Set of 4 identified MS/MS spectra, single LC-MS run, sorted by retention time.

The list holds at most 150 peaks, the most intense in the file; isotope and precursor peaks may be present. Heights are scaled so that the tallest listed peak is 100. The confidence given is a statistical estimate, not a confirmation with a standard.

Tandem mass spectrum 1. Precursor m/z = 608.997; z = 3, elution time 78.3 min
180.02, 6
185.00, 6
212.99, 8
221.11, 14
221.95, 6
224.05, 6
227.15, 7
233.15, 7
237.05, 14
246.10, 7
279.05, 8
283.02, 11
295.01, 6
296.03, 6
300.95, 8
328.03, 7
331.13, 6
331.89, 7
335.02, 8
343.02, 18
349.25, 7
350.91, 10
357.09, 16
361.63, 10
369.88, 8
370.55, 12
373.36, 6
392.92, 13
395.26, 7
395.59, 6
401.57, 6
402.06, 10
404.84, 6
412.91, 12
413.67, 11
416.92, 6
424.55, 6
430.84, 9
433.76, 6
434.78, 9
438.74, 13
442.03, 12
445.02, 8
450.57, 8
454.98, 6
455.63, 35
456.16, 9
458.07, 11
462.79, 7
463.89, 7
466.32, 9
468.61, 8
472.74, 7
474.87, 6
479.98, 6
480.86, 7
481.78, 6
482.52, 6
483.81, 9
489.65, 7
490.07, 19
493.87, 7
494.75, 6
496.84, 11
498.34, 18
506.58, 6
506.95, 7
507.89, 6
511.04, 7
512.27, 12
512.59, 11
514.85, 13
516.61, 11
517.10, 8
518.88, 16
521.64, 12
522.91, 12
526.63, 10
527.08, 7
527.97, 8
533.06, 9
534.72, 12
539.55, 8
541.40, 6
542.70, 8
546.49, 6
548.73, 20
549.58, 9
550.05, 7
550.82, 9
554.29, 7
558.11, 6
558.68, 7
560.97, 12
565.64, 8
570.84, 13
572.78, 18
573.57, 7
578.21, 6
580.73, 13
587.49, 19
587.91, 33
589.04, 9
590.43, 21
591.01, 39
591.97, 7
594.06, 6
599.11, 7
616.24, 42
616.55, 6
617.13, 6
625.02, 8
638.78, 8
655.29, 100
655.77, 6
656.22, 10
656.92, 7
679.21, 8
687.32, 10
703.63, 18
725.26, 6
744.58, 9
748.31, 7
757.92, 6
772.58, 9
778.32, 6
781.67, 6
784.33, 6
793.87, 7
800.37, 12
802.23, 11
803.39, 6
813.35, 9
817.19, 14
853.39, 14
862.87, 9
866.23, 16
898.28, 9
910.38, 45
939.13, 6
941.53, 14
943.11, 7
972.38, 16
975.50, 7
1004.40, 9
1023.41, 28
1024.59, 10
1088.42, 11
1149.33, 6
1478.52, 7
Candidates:
  AGADRTPALGLM(+15.99)PGQVVR (0.90)
Bond coverage: 5 of 17 | Order not shown by the fragments: A1-A3, D4-L9, P13-R18
Peak assignments:
655.29  y_6
802.23  y_7
972.38  y_9
813.35  y_15^2
853.39  b_9
910.38  b_10
455.63  b_10^2
1023.41  b_11
512.27  b_11^2
784.33  y_7-18
803.39  y_7 13C
1024.59  b_11 13C

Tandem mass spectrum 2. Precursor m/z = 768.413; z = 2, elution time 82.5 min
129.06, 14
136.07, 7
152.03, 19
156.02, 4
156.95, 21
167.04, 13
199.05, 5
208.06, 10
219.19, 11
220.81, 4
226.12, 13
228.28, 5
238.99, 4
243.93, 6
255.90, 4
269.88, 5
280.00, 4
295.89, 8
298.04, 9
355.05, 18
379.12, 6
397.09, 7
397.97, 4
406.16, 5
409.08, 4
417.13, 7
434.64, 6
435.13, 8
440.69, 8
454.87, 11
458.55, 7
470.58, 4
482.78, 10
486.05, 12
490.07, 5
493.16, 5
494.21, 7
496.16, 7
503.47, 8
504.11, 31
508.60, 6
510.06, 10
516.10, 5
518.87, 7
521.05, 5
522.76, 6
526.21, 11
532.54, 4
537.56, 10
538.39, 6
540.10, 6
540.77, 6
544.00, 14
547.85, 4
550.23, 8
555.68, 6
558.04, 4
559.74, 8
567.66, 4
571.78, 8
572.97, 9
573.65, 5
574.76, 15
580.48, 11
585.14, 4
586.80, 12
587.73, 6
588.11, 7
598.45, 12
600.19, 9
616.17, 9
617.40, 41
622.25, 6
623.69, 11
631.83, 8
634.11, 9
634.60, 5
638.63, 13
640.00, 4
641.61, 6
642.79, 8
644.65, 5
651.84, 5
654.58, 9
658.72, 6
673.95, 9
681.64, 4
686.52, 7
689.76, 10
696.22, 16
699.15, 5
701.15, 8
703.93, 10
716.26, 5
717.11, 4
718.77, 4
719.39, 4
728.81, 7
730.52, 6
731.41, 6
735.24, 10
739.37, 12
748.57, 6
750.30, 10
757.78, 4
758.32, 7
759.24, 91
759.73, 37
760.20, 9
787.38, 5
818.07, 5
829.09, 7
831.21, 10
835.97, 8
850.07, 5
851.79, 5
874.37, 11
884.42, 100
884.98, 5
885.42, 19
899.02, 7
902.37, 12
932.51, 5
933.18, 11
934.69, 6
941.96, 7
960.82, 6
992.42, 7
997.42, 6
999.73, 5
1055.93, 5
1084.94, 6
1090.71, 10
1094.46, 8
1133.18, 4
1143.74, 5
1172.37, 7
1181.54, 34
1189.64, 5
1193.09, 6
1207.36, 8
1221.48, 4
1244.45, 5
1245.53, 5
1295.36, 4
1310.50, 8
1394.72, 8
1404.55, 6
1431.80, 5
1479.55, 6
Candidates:
  QPEPSLPAVTVNGAR (0.99)
Bond coverage: 8 of 14 | Order not shown by the fragments: Q1-P2, P4-L6, N12-R15
Peak assignments:
417.13  y_4
516.10  y_5
617.40  y_6
716.26  y_7
787.38  y_8
884.42  y_9
1181.54  y_12
1310.50  y_13
226.12  b_2
355.05  b_3
156.95  y_1-18
600.19  y_6-17
208.06  b_2-18
435.13  b_4-17
634.11  b_6-18
902.37  b_9-17
759.24  prec-18^2

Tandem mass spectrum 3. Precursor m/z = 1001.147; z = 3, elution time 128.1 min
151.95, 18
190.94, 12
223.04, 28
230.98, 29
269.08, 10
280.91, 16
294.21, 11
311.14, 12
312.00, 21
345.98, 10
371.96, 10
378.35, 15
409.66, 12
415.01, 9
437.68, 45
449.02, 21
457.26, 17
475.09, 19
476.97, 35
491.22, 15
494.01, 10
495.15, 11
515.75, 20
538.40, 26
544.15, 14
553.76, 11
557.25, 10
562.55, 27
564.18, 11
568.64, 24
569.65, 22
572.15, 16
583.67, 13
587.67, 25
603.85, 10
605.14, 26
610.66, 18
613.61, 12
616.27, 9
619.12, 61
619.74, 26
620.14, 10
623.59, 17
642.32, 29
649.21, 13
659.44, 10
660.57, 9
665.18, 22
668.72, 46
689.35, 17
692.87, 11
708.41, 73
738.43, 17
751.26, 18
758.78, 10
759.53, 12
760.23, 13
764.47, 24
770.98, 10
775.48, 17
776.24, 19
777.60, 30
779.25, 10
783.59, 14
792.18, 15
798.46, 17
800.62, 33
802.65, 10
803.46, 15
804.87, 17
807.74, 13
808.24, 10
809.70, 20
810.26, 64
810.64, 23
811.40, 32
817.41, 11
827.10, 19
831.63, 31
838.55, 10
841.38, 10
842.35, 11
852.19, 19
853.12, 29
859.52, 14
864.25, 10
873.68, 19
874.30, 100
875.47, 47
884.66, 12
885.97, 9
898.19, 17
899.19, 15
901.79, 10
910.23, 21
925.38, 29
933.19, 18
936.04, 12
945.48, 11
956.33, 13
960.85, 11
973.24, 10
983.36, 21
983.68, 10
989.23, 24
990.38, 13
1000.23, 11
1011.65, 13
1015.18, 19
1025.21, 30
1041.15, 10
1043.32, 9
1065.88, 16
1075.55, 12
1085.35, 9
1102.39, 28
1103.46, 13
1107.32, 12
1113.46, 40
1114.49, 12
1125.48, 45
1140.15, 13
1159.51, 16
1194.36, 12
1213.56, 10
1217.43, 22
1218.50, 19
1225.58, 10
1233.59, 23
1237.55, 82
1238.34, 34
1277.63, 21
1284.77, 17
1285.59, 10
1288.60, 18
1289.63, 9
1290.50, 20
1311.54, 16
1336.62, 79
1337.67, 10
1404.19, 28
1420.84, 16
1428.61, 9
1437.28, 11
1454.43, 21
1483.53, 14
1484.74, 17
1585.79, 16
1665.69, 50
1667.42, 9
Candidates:
  VTM(+15.99)ELGGHSPVLVFDDADIDPAAEM(+15.99)LAR (0.90)
Bond coverage: 10 of 27 | Order not shown by the fragments: V1-E4, L5-H8, S9-L12, I19-D20, A22-R28
Peak assignments:
874.30  y_8
437.68  y_8^2
1102.39  y_10
1217.43  y_11
1288.60  y_12
1665.69  y_15
476.97  b_4
841.38  b_8
1237.55  b_12
1336.62  b_13
668.72  b_13^2
1483.53  b_14
1113.46  b_21^2
572.15  b_5-18
619.12  b_12^2 or a_6
760.23  y_7-17 or y_14^2
989.23  y_9 or y_18^2
875.47  y_8 13C
1103.46  y_10 13C
1218.50  y_11 13C
1289.63  y_12 13C
1337.67  b_13 13C

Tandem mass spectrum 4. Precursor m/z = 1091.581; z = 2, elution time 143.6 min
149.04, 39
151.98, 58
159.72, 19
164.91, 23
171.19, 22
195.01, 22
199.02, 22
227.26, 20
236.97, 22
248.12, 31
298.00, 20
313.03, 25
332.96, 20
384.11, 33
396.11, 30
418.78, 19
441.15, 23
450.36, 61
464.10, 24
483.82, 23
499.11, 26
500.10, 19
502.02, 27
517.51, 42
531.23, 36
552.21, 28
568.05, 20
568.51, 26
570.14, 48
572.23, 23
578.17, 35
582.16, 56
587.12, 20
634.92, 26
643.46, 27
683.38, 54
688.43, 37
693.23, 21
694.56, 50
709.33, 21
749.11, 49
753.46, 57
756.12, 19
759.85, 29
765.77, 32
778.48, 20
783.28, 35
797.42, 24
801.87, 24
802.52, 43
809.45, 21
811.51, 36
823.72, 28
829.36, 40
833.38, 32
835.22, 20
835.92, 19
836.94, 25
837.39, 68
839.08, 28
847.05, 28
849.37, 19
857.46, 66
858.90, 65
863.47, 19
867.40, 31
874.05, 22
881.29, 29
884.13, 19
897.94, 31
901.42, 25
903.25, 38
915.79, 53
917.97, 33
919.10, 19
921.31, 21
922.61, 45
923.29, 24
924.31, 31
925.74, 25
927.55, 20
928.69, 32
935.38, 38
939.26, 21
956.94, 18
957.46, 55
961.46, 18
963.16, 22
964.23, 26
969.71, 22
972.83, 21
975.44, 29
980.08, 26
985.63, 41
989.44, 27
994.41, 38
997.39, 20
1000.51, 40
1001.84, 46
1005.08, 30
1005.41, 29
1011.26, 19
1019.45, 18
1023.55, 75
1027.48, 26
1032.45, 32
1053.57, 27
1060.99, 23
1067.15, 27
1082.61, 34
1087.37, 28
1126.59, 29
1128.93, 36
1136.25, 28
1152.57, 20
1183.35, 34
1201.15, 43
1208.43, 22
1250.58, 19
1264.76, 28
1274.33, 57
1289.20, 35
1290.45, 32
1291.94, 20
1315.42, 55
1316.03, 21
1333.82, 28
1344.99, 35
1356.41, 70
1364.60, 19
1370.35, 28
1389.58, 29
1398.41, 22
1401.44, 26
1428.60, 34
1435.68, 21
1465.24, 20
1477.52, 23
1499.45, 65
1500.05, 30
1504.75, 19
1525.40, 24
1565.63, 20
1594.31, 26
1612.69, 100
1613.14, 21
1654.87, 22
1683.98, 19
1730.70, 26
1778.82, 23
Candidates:
  TPATQAIALDLPDAIANAM(+15.99)LR (0.90)
Bond coverage: 8 of 20 | Order not shown by the fragments: T1-P2, T4-Q5, D10-L11, P12-R21
Peak assignments:
1087.37  y_10
1315.42  y_12
1428.60  y_13
1499.45  y_14
1612.69  y_15
956.94  y_18^2
199.02  b_2
499.11  b_5
570.14  b_6
683.38  b_7
867.40  b_9
552.21  b_6-18
849.37  b_9-18
1730.70  b_18-17
1082.61  prec-18^2

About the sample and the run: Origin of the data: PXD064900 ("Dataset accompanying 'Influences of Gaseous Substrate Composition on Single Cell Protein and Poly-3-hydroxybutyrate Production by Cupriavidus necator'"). The sample analysed here came from Cupriavidus necator H16. Experimental condition: strain: H16 (ATCC 17699); material: cell pellet; medium: defined minimal medium DSM 55 modified. Digest: trypsin. Instrument: Orbitrap Fusion Lumos. Fragment masses are of low resolution, good to about 0.5 m/z.